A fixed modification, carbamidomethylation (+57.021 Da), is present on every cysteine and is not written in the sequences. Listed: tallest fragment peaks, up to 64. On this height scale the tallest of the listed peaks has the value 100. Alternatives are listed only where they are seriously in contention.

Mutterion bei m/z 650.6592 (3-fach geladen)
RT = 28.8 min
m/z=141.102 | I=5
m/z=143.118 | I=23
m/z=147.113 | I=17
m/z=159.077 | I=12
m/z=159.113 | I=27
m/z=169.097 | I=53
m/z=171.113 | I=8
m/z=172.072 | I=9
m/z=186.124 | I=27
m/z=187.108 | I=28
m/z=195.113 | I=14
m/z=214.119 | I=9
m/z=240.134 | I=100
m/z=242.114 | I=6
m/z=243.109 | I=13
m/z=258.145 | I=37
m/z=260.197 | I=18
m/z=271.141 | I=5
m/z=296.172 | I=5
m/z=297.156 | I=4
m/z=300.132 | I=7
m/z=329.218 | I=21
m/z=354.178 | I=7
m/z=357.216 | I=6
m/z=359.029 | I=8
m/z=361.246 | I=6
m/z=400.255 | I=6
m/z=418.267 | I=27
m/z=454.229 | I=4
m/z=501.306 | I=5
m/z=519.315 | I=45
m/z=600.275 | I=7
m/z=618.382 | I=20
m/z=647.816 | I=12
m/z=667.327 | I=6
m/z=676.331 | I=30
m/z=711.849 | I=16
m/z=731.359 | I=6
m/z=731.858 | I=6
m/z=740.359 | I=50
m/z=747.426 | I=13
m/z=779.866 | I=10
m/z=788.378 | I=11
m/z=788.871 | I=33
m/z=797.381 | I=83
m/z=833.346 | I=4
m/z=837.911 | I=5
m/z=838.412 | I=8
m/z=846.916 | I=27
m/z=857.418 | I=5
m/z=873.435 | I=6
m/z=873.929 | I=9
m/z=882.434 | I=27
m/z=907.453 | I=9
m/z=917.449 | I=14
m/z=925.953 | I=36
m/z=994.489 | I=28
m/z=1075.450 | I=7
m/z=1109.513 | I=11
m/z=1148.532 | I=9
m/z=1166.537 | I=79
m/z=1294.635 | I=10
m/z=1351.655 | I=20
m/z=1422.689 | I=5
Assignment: VSAVNGAGKGDSCEVTGTIK [99%]
Modified residues: only the fixed ones
Molecular formula: C79H136N24O31S
Error: +1.7 ppm
Cleavages seen: 19 of 19
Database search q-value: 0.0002
Observed mass: 1948.956 Da
Order not shown by the fragments: none
Matched peaks: b3-H2O (240.134), y16++ (797.381), y11 (1166.537), b2-H2O (169.097), y15++ (740.359), y5 (519.315), b3 (258.145), y19++ (925.953), y16-NH3++ (788.871), y13++ (676.331), b2 (187.108), y9 (994.489), a2 (159.113), y4 (418.267), y17++ (846.916), internal GK (186.124), y18++ (882.434), internal AV-CO (143.118), a4 (329.218), y13 (1351.655), y6 (618.382), y2 (260.197), y1 (147.113), y14++ (711.849), y7 (747.426), internal NGA (243.109), y12++ (647.816), internal SA (159.077), y16-H2O++ (788.378), y10 (1109.513), y12 (1294.635), internal NG (172.072), y8 (907.453), y18-NH3++ (873.929), internal VN (214.119), y11-H2O (1148.532), internal AV (171.113), y17-H2O++ 13C (838.412), internal NGAG (300.132), y15-H2O++ 13C (731.858), y3 (361.246), y13-H2O++ (667.327), y18-H2O++ (873.435), b4 (357.216), y4-H2O (400.255), y15-H2O++ (731.359), y17-H2O++ (837.911), y5-H2O (501.306), internal VNG (271.141), y14 (1422.689), y8++ (454.229)

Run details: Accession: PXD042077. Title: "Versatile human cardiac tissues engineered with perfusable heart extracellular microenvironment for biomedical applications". The sample was prepared from Sus scrofa domesticus. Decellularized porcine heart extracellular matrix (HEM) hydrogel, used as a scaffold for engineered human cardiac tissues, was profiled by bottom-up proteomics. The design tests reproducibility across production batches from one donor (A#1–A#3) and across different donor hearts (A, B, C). The sample: material: decellularized heart extracellular matrix hydrogel. The protease used was trypsin. Spectra were recorded on Q Exactive HF using HCD fragmentation.